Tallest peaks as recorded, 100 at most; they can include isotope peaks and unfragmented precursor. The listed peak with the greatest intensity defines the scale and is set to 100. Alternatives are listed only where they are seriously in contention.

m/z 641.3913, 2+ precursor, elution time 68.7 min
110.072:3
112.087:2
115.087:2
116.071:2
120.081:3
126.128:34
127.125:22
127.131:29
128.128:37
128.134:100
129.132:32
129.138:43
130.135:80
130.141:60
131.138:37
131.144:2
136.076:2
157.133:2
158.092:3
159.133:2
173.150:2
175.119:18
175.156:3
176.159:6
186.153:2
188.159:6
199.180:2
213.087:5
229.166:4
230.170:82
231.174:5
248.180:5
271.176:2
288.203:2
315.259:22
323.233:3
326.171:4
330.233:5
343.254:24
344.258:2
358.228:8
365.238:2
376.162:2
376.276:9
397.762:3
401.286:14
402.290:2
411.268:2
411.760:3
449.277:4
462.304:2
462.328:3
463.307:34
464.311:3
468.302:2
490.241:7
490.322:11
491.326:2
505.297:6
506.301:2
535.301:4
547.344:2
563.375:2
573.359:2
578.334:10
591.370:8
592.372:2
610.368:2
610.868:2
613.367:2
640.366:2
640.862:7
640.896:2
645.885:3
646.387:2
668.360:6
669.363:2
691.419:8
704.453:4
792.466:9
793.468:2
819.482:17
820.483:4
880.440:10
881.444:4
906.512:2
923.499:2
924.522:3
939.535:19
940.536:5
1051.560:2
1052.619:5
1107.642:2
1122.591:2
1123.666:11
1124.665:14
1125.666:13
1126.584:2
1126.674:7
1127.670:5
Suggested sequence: [TMT6plex]-IFTLDSK[TMT6plex] - 99%
Molecular formula: C54[13C]8H102N10[15N]2O16
Monoisotopic mass: 1280.7746 Da
Observed mass: 1280.768 Da
Residues the ladder does not order: none
Marked peaks: imm. F (120.081) | tag reporter (126.128) | tag reporter (127.125) | tag reporter (127.131) | tag reporter (128.128) | tag reporter (128.134) | tag reporter (129.132) | tag reporter (129.138) | tag reporter (130.135) | tag reporter (130.141) | tag reporter (131.138) | tag reporter (131.144) | intact tag (230.170) | intact tag isotope (231.174) | a1 (315.259) | b1 (343.254) | b1 isotope (344.258) | y1 (376.276) | a2 (462.328) | y2 (463.307) | y2 isotope (464.311) | b2 (490.322) | b2 isotope (491.326) | a3 (563.375) | b3-H2O (573.359) | y3 (578.334) | b3 (591.370) | b3 isotope (592.372) | y4 (691.419) | b4 (704.453) | y5 (792.466) | y5 isotope (793.468) | b5 (819.482) | b5 isotope (820.483) | b6 (906.512) | y6 (939.535) | y6 isotope (940.536)
Looks chimeric with: [TMT6plex]-QFYPDLIR, charge 2, m/z 640.86; its peaks: y1 (175.119) | y2 (288.203) | y3 (401.286) | b2 (505.297) | y5 (613.367) | b3 (668.360) | b5 (880.440) | y7 (923.499)

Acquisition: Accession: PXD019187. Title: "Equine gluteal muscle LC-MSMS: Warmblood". Source species: Equus caballus. Recorded for this sample: strain: Warmblood; material: gluteus medius muscle; mixed groups: myofibrillar myopathy and control horses in one TMT10 set; extract: RIPA buffer protein extract, tryptic peptides. Enzyme used for proteolysis: trypsin. Measurements were performed with Q Exactive HF as the instrument.